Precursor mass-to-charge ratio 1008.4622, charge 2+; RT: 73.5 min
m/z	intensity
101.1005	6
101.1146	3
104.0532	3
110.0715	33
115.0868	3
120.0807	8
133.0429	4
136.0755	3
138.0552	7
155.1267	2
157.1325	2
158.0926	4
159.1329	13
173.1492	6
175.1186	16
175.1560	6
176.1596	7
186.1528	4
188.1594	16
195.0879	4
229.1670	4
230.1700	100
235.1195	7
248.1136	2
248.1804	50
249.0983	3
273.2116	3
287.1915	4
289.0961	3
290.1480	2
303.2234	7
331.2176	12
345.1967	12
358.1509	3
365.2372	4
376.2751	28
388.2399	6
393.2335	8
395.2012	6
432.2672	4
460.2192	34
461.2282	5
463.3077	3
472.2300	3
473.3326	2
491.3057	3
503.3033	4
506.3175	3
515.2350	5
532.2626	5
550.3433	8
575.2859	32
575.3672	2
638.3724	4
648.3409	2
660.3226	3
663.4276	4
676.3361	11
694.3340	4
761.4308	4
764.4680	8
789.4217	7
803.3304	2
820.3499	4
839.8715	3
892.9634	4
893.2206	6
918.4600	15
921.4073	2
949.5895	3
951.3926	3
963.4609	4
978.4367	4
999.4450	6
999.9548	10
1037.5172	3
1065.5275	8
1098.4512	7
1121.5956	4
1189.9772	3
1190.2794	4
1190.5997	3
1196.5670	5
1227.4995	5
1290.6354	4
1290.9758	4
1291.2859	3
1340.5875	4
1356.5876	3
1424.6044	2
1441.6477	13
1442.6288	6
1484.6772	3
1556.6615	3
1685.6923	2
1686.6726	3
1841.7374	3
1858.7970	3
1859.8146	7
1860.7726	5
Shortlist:
1. (tmt)-TEDTIEFMC(cam)QHGYR (99%)
Modified residues: a TMT 6/10/11-plex tag on the N-terminus and carbamidomethylation on C9
Precursor error: +0.9 ppm
Bonds covered: 13 of 13
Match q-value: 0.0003
Protein match: Complement factor H (CFH, Q28085)
Protein positions: 1200-1213
Species: Bos taurus
Fragment annotation: imm M (104.0532), imm H (110.0715), imm F (120.0807), imm C(cam) (133.0429), imm Y (136.0755), y1-17 (158.0926), y1 (175.1186), tag ion (230.1700), a1 (303.2234), b1 (331.2176), int. HGY (358.1509), y3 (395.2012), a2 (432.2672), y4-17 (515.2350), y4 (532.2626), b3 (575.2859), a4 (648.3409), y5 (660.3226), b4 (676.3361), b5 (789.4217), y6-17 (803.3304), y6 (820.3499), b12^2 (839.8715), b6 (918.4600), b13^2 (921.4073), y7 (951.3926), prec-18^2 (999.4450), prec-17^2 (999.9548), b7 (1065.5275), y8 (1098.4512), b8 (1196.5670), y9 (1227.4995), y10 (1340.5875), b9 (1356.5876), y11-17 (1424.6044), y11 (1441.6477), y12 (1556.6615), y13 (1685.6923)

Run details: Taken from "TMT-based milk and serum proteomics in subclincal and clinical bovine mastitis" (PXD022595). Organism: Bos taurus. For digestion, trypsin was used. Tandem mass spectra were obtained on Q Exactive.